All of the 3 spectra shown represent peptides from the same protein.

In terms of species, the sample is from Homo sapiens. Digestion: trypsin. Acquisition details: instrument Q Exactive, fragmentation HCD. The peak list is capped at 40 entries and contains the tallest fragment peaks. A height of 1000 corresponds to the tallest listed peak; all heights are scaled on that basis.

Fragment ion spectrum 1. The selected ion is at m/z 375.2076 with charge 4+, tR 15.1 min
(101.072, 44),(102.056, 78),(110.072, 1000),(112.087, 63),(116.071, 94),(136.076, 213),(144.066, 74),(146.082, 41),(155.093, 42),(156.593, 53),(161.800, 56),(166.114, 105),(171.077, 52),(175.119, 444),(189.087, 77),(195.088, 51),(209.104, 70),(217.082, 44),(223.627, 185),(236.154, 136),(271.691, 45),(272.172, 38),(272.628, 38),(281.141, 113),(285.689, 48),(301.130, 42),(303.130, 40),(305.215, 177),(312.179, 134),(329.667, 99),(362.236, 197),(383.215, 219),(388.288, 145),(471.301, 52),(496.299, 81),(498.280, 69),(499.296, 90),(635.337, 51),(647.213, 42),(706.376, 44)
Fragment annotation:
| m/z | ion |
|---|---|
| 175.119 | y1 |
| 312.179 | y2 |
| 156.593 | y2++ |
| 383.215 | y3 |
| 496.299 | y4 |
| 217.082 | b2 |
| 189.087 | a2 |
| 209.104 | internal AH |
| 102.056 | imm E |
| 110.072 | imm H |
| 112.087 | imm R-NH3 |
| 305.215 | cleaved tag |
Best candidate: DTHK[TMTpro]SEIAHR
Est. probability: 99%

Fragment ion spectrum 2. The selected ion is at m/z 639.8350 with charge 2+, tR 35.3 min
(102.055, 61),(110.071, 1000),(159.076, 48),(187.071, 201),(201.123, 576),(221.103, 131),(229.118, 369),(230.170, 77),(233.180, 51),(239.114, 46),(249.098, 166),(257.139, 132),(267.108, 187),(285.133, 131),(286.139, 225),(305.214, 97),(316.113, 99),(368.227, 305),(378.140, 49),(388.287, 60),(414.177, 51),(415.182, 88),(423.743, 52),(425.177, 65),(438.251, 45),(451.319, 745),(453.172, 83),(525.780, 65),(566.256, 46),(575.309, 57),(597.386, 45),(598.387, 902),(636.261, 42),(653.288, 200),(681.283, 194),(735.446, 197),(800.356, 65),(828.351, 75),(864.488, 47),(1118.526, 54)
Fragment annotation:
| m/z | ion |
|---|---|
| 451.319 | y1 |
| 598.387 | y2 |
| 735.446 | y3 |
| 864.488 | y4 |
| 525.780 | y6++ |
| 229.118 | b2 |
| 286.139 | b3 |
| 415.182 | b4 |
| 681.283 | b6 |
| 828.351 | b7 |
| 423.743 | y4-H2O++ |
| 201.123 | a2 |
| 653.288 | a6 |
| 800.356 | a7 |
| 159.076 | internal GE-CO |
| 187.071 | internal GE |
| 239.114 | internal EH-CO |
| 249.098 | internal EH-H2O |
| 257.139 | internal HF-CO |
| 267.108 | internal EH |
| 285.133 | internal HF |
| 316.113 | internal GEE |
| 414.177 | internal EHF |
| 453.172 | internal GEEH |
| 102.055 | imm E |
| 110.071 | imm H |
| 305.214 | cleaved tag |
Best candidate: DLGEEHFK[TMTpro]
Est. probability: 99%

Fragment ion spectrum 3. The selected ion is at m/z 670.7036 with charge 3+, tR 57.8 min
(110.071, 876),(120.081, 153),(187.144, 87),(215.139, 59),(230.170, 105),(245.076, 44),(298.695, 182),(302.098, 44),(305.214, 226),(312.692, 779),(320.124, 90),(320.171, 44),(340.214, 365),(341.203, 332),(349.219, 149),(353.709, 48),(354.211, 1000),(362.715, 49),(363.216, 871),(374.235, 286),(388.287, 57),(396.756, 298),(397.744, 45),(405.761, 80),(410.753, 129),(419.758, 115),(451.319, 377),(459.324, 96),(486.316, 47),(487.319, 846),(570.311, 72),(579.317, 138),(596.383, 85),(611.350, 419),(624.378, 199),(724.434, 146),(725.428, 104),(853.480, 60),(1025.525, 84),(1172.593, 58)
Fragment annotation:
| m/z | ion |
|---|---|
| 451.319 | y1 |
| 611.350 | y2 |
| 724.434 | y3 |
| 853.480 | y4 |
| 1025.525 | y6 |
| 1172.593 | y7 |
| 374.235 | b1 |
| 487.319 | b2 |
| 624.378 | b3 |
| 312.692 | b3++ |
| 725.428 | b4 |
| 363.216 | b4++ |
| 419.758 | b5++ |
| 579.317 | b8++ |
| 354.211 | b4-H2O++ |
| 410.753 | b5-H2O++ |
| 570.311 | b8-H2O++ |
| 459.324 | a2 |
| 596.383 | a3 |
| 187.144 | internal TL-CO |
| 215.139 | internal TL |
| 245.076 | internal DE |
| 302.098 | internal GDE |
| 320.124 | internal FGD |
| 110.071 | imm H |
| 120.081 | imm F |
| 305.214 | cleaved tag |
Best candidate: [TMTpro]-S[Dehydrated]LHTLFGDELC[Carbamidomethyl]K[TMTpro]
Est. probability: 90%

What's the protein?
Albumin (ALB, P02769, Bos taurus).

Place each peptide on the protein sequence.
DTHKSEIAHR (25-34), DLGEEHFK (37-44), SLHTLFGDELCK (89-100).

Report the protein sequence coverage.
The sequence coverage is 30 of 607 residues, equal to 5%.